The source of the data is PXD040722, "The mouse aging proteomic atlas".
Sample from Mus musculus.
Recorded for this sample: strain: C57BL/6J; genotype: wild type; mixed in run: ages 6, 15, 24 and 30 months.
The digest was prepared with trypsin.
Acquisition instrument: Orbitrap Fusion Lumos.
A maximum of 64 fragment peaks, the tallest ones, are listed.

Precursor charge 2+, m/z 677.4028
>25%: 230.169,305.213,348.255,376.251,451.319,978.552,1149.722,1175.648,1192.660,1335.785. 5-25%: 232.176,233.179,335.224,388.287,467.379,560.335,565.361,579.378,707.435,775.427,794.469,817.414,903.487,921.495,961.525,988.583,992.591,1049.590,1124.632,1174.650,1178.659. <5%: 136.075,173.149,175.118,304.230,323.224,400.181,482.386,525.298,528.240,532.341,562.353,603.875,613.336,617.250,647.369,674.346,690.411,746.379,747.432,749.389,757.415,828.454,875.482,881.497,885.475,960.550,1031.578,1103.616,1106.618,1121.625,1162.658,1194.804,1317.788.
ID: (tmtpro)-APSSQQK(tmtpro)
Confidence: high
PTMs: a TMTpro tag on the N-terminus and a TMTpro tag on K7; Formula: C46[13C]14H102N12[15N]4O18; Backbone bonds with an ion: 6 of 6; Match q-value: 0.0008; Source protein: Actin filament-associated protein 1 (Afap1, Q80YS6); Position in protein: 530-536; Organism: Mus musculus; Order not fixed by the main ion series: none
Marked peaks:
305.21,cleaved tag
348.26,a1
376.25,b1
400.18,internal-PSSQ
451.32,y1
528.24,internal-PSSQQ
532.34,a3
560.34,b3
562.35,y2-NH3
579.38,y2
647.37,b4
690.41,y3-NH3
707.44,y3
747.43,a5
757.42,b5-H2O
775.43,b5
794.47,y4
881.50,y5
885.48,b6-H2O
903.49,b6
960.55,y6-H2O
961.53,y6-NH3
978.55,y6